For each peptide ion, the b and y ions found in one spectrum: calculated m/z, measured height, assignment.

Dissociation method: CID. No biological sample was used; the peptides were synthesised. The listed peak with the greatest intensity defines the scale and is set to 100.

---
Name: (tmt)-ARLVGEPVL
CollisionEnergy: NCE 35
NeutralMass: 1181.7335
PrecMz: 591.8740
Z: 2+
peak_mz: [231.170,301.207,328.223,335.234,428.266,457.308,476.793,526.327,570.393,669.461,726.440,855.525,882.541,952.578,1051.646]
abundance: [2,2,12,3,86,3,100,98,4,5,6,46,2,1,6]
assignment: ["y2","b1","y3","b4²⁺","b6²⁺","b2","b7²⁺","b8²⁺","b3","b4","y7","b6","y8","b7","b8"]

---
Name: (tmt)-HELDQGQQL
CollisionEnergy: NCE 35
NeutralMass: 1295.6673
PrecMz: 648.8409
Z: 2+
peak_mz: [260.160,362.695,367.229,426.724,445.241,455.235,496.272,519.264,573.299,583.294,609.356,688.326,724.383,801.410,852.441,909.463,1037.521]
abundance: [4,1,2,4,1,4,4,27,4,100,8,2,15,1,13,6,22]
assignment: ["y2","b4²⁺","b1","b5²⁺","y4","b6²⁺","b2","b7²⁺","y5","b8²⁺","b3","y6","b4","y7","b5","b6","b7"]

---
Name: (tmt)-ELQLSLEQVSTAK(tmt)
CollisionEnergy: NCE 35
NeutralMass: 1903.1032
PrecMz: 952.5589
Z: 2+
peak_mz: [359.213,376.276,431.763,447.313,472.297,496.285,548.361,552.827,600.355,635.393,652.885,713.440,716.914,734.461,773.456,800.472,862.520,913.556,991.562,1042.598,1104.646,1170.657,1191.678,1269.725,1304.762,1356.757,1432.821,1457.805,1528.842,1545.905]
abundance: [38,56,2,35,32,2,26,2,96,100,2,64,5,66,5,53,55,34,71,73,45,49,90,49,48,13,17,4,14,18]
assignment: ["b1","y1","y6²⁺","y2","b2","y7²⁺","y3","y8²⁺","b3","y4","y10²⁺","b4","y11²⁺","y5","y12²⁺","b5","y6","b6","y7","b7","y8","b8","y9","b9","y10","b10","y11","b11","b12","y12"]

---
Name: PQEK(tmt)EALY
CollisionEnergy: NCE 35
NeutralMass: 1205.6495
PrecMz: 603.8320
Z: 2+
peak_mz: [182.081,226.119,295.165,355.161,356.713,366.202,421.234,456.753,491.276,495.245,513.295,555.306,712.419,841.462,852.503,912.499,981.545,1025.583,1109.604]
abundance: [2,11,3,10,45,1,38,44,3,6,100,3,10,7,6,9,13,3,1]
assignment: ["y1","b2","y2","b3","b4²⁺","y3","b5²⁺","b6²⁺","y6²⁺","y4","b7²⁺","y7²⁺","b4","b5","y5","b6","y6","b7","y7"]

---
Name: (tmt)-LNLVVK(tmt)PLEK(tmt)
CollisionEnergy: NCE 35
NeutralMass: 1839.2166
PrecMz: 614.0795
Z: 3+
peak_mz: [343.254,358.231,376.276,457.297,505.318,536.860,563.392,570.381,586.394,618.402,635.929,668.460,669.450,692.471,715.455,732.981,749.492,768.518,1072.713,1125.776,1171.781,1270.850]
abundance: [12,1,27,11,17,26,100,19,35,2,24,20,25,9,89,31,44,18,6,3,3,1]
assignment: ["b1","y4²⁺","y1","b2","y2","y5²⁺","b6²⁺","b3","y6²⁺","y3","y7²⁺","b8²⁺","b4","y8²⁺","y4","b9²⁺","y9²⁺","b5","y5","b6","y6","y7"]

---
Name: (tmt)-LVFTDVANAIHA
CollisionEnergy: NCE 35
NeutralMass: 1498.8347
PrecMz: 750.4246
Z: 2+
peak_mz: [227.114,340.198,343.254,411.235,442.323,525.278,589.391,596.315,690.439,695.383,705.901,805.466,810.410,904.534,911.458,975.571,1058.526,1089.614,1157.595,1160.651,1273.735]
abundance: [15,4,5,1,7,3,6,3,4,16,100,44,1,16,2,17,5,11,5,40,99]
assignment: ["y2","y3","b1","y4","b2","y5","b3","y6","b4","y7","b11²⁺","b5","y8","b6","y9","b7","y10","b8","y11","b9","b10"]

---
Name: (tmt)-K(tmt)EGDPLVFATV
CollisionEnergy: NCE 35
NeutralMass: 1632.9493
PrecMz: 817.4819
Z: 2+
peak_mz: [437.239,493.290,536.308,549.832,587.428,599.366,672.900,708.419,716.471,746.445,758.942,773.492,888.519,1098.656,1197.724,1344.793,1415.830]
abundance: [1,2,6,15,2,63,71,100,3,17,57,1,45,5,10,2,1]
assignment: ["y4","b5²⁺","y5","b6²⁺","b1","b7²⁺","b8²⁺","b9²⁺","b2","y7","b10²⁺","b3","b4","b6","b7","b8","b9"]

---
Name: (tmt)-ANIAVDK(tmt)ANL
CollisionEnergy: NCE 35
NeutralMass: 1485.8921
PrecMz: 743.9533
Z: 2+
peak_mz: [301.207,415.250,528.334,585.866,593.853,599.371,621.385,674.440,678.406,698.440,789.467,813.467,888.535,959.572,1072.656,1170.725,1186.699]
abundance: [9,21,21,28,2,21,38,74,100,17,18,74,16,35,11,1,16]
assignment: ["b1","b2","b3","b7²⁺","y9²⁺","b4","b8²⁺","y4","b9²⁺","b5","y5","b6","y6","y7","y8","b7","y9"]

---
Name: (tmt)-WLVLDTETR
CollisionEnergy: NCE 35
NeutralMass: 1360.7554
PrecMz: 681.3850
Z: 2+
peak_mz: [276.167,416.250,506.257,529.334,621.284,628.402,734.368,741.486,833.436,856.513,946.520,957.561,1086.603,1187.651]
abundance: [35,15,76,15,4,20,9,11,13,100,23,6,38,4]
assignment: ["y2","b1","y4","b2","y5","b3","y6","b4","y7","b5","y8","b6","b7","b8"]

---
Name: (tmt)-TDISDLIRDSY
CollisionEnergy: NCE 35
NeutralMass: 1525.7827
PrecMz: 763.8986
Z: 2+
peak_mz: [269.113,331.218,383.708,446.245,540.241,541.280,559.329,572.332,629.846,646.361,653.325,673.362,766.409,874.472,881.436,968.468,987.556,1081.552,1196.579]
abundance: [2,10,5,97,15,5,27,27,80,17,10,100,15,32,5,19,27,75,14]
assignment: ["y2","b1","y6²⁺","b2","y4","y9²⁺","b3","b8²⁺","b9²⁺","b4","y5","b10²⁺","y6","b6","y7","y8","b7","y9","y10"]

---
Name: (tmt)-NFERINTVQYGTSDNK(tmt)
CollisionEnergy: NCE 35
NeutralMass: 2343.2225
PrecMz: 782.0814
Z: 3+
peak_mz: [344.213,376.276,388.716,445.258,490.319,491.282,502.280,507.259,552.804,571.288,602.338,605.346,620.324,666.367,671.346,692.378,728.367,747.899,793.425,826.933,850.447,862.960,870.449,889.509,927.963,984.984,1001.016,1003.552,1013.510,1104.600,1141.569,1203.668,1240.637,1331.727,1341.685,1494.790,1551.812,1568.812]
abundance: [5,11,4,2,62,21,4,1,8,2,16,14,10,71,1,25,2,35,8,15,34,12,9,2,100,11,12,7,22,4,9,9,2,7,1,2,1,1]
assignment: ["b1","y1","b4²⁺","b5²⁺","y2","b2","b6²⁺","y7²⁺","b7²⁺","y8²⁺","b8²⁺","y3","b3","b9²⁺","y10²⁺","y4","y11²⁺","b10²⁺","y5","b12²⁺","y6","y13²⁺","b13²⁺","b5","b14²⁺","b15²⁺","y15²⁺","b6","y7","b7","y8","b8","y9","b9","y10","b10","b11","y12"]

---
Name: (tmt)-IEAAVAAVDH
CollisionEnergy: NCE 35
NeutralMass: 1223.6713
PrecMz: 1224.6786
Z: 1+
peak_mz: [472.297,543.334,611.315,614.371,682.352,713.440,753.389,784.477,855.514,882.432,954.582,1069.609]
abundance: [7,12,1,29,1,46,2,53,70,3,48,100]
assignment: ["b2","b3","y6","b4","y7","b5","y8","b6","b7","y9","b8","b9"]